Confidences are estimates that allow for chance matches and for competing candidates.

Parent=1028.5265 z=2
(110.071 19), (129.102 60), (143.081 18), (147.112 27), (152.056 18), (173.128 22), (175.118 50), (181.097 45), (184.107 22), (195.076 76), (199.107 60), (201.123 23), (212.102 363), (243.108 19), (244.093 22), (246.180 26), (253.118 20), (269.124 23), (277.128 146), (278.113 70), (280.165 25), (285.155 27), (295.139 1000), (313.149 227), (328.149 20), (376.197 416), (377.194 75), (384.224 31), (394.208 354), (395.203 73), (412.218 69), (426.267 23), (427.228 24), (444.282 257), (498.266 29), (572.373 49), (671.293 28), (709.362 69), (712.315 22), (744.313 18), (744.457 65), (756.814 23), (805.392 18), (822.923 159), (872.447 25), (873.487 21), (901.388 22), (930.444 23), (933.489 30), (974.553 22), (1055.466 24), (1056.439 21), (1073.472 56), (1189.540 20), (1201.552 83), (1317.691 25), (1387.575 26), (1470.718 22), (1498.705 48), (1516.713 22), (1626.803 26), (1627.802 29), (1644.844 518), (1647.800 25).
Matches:
* NPTVPETTNQTETAKPTVK, near certain
PTMs: none
Molecular formula: C87H146N24O33
Calculated monoisotopic mass: 2055.0484 Da
Precursor mass error: -4.8 ppm
Matched intensity: 69%
Bonds covered: 10 of 18
Species: Drosophila melanogaster
Measured neutral mass: 2055.038 Da
Matched peaks:
- y(1)-H2O, 129.102
- y(1), 147.112
- int. TV-CO, 173.128
- int. PT-H2O, 181.097
- a(2), 184.107
- b(2)-NH3, 195.076
- int. PT, 199.107
- int. TV, 201.123
- b(2), 212.102
- int. NQ, 243.108
- y(2), 246.180
- a(3), 285.155
- b(3)-H2O, 295.139
- b(3), 313.149
- int. PET, 328.149
- a(4), 384.224
- b(4)-H2O, 394.208
- b(4), 412.218
- y(4)-H2O, 426.267
- y(4), 444.282
- y(5), 572.373
- int. PETTNQ, 671.293
- y(7), 744.457
- y(15)++, 822.923
- y(16)++, 872.447
- y(9), 974.553
- y(12), 1317.691
- y(15)-NH3, 1627.802
- y(15), 1644.844

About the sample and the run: Taxonomy: Drosophila melanogaster. The digestion used trypsin. How were the spectra acquired? On Q Exactive, using HCD.